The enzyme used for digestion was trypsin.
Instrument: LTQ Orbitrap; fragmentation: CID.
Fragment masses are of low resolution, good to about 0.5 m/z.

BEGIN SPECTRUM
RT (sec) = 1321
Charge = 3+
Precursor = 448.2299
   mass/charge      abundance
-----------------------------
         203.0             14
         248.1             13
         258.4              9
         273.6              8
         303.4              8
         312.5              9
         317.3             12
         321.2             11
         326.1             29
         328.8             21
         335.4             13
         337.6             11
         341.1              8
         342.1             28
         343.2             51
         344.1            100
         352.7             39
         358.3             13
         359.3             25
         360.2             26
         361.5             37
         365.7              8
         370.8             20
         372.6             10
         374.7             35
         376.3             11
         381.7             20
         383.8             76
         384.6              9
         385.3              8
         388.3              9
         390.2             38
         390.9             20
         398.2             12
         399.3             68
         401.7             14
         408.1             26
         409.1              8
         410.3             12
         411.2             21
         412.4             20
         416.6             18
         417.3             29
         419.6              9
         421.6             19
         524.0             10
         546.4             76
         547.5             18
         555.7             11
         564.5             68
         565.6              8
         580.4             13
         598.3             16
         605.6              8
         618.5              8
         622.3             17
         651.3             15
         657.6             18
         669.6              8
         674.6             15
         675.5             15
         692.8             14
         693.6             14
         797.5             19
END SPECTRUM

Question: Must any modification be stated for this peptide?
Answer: No, none to report.

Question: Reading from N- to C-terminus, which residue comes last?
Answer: Lysine, K.

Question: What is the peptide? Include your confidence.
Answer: SQHTGSAQVAQTK, probability 99%

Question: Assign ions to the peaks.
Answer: 248.1 = y2+, 335.4 = b7++, 376.3 = y3+, 390.2 = b8-H2O++, 399.3 = b8++, 546.4 = y5+, 547.5 = y5+ iso1, 564.5 = y11++, 598.3 = b6+, 797.5 = b8+

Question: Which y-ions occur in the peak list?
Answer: y2, y3, y5 and y11.

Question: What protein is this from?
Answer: ATP-dependent RNA helicase DDX1 (DDX1, Q0IIK5), residues 269 to 281.

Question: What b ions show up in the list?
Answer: b6, b7 and b8.

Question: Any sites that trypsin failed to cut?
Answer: Zero missed sites.